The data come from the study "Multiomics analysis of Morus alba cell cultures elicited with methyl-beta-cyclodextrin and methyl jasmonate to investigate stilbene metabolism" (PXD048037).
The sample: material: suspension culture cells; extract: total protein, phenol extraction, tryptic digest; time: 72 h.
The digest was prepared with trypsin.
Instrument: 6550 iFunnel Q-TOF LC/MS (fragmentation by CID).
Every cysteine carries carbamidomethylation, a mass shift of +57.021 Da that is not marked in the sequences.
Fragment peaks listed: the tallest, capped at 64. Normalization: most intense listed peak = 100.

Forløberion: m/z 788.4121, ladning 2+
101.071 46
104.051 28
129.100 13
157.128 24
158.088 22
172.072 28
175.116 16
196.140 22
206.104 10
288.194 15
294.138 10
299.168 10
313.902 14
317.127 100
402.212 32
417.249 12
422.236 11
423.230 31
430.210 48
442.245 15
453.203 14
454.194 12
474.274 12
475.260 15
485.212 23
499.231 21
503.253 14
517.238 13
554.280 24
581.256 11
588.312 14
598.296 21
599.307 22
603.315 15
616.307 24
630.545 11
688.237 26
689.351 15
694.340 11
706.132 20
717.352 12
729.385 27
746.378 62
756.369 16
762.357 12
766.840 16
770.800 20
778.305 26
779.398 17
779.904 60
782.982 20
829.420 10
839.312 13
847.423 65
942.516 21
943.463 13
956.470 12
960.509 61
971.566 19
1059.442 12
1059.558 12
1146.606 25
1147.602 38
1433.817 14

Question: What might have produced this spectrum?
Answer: MGQLSVLTGSQGEIR (secure, 99%)

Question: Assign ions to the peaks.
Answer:
101.07	Q immonium
104.05	M immonium
175.12	y1
299.17	internal GQL
317.13	b3
402.21	a4
417.25	y3
430.21	b4
474.27	y4
499.23	b5-H2O
517.24	b5
588.31	a6
598.30	b6-H2O
616.31	b6
689.35	y6
729.39	b7
746.38	y7
779.40	parent-H2O++
779.90	parent-NH3++
829.42	y8-H2O
847.42	y8
942.52	y9-H2O
956.47	b10-H2O
960.51	y9
1059.56	y10
1146.61	y11

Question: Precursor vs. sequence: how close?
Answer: A theoretical m/z of 788.4116 puts the error at +0.6 ppm.

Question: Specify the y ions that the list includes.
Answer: y1, y3, y4, y6, y7, y8, y9, y10 and y11.

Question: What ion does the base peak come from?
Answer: m/z 317.127 is identified as b3, representing the first 3 residues (MGQ), charge 1+.